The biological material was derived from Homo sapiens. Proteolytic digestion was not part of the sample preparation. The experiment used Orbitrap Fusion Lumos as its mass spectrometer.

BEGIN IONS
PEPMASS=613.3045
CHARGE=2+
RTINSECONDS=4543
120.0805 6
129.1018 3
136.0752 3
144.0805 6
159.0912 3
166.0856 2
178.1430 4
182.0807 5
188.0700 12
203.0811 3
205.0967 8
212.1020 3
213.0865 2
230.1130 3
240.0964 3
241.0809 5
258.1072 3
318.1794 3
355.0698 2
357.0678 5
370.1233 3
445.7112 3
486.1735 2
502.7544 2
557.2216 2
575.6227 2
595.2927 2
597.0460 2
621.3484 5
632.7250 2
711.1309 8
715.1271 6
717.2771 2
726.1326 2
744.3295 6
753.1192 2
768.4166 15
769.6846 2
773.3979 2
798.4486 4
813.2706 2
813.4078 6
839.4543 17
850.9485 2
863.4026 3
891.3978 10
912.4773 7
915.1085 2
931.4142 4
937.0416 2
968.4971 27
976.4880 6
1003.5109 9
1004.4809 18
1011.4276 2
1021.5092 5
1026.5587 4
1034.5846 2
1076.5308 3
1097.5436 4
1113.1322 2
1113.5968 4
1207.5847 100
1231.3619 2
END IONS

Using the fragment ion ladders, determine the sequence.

For precursor m/z 613.3045 and charge 2+: neutral mass 1224.594 Da.

Series: y; read from: C-terminus; start: water plus a proton (19.018):
y1 205.0967: +186.0789 = W
y2 318.1794: +113.0827 = L/I
y4 621.3484: +303.1690 = perhaps F + R (order unknown)
y5 768.4166: +147.0682 = F
y6 839.4543: +71.0377 = A
y7 968.4971: +129.0428 = E
y8 1097.5436: +129.0465 = E
From the last y ion up to MH+: 128.06 = Q

Starting from a proton (1.007), the b series reads from the N-terminus:
b2 258.1072: +257.0999 = perhaps A + W, or E + Q (order unknown)
b? 1021.5092: +763.4020 = unidentified residues
Gap from the last b ion to MH+ - H2O: 186.08 = W

Combined: QEEAF(303.1690 Da)LW. These steps give only the mass of each gap. Any L could be I.

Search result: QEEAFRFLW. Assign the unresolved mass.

303.1690 = RF (calculated 303.170)
Total: 1224.593 Da calculated, 1224.594 Da from the precursor.

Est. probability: 99%
Labelled peaks: imm F at 120.0805 | imm W at 159.0912 | y1 at 205.0967 | a2 at 230.1130 | b2-H2O at 240.0964 | b2-NH3 at 241.0809 | b2 at 258.1072 | y2 at 318.1794 | b3-NH3 at 370.1233 | b7-H2O 2+ at 445.7112 | y4 at 621.3484 | b6-NH3 at 744.3295 | y5 at 768.4166 | y6 at 839.4543 | b7-NH3 at 891.3978 | y7 at 968.4971 | b8-NH3 at 1004.4809 | b8 at 1021.5092 | y8 at 1097.5436